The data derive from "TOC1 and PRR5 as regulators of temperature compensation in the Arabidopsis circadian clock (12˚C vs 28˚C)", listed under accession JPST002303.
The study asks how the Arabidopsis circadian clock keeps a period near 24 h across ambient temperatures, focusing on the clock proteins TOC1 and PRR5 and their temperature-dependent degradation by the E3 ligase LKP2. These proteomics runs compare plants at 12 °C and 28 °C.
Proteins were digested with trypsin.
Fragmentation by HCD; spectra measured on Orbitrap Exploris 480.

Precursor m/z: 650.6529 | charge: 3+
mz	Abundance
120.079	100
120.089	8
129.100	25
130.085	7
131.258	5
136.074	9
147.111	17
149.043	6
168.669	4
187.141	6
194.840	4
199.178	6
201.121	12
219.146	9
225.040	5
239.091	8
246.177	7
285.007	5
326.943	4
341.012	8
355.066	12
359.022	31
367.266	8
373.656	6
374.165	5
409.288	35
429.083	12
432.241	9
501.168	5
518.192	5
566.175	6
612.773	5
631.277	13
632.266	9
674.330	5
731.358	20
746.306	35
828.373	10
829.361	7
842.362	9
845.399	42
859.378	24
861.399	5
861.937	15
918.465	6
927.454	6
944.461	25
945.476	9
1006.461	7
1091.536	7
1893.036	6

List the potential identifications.
DLKC[Carbamidomethyl]DNIFVNGNQGEVK (99%)

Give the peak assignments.
120.079 [F immonium], 845.399 [y8], 746.306 [b6], 129.100 [y1-H2O], 944.461 [y9], 859.378 [b7], 731.358 [y7], 147.111 [y1], 201.121 [a2], 828.373 [y8-NH3], 632.266 [b5], 842.362 [b7-NH3], 432.241 [y4], 1006.461 [b8], 1091.536 [y10], 246.177 [y2], 130.085 [y1-NH3], 927.454 [y9-NH3], 373.656 [b6 2+], 674.330 [y6], 861.399 [y15 2+]

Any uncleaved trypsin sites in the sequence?
The enzyme failed to cut after K3, giving a count of 1.

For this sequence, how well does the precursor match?
Compared with the calculated m/z (650.6510), the error amounts to +2.9 ppm.

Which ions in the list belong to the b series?
b5, b6, b7 and b8.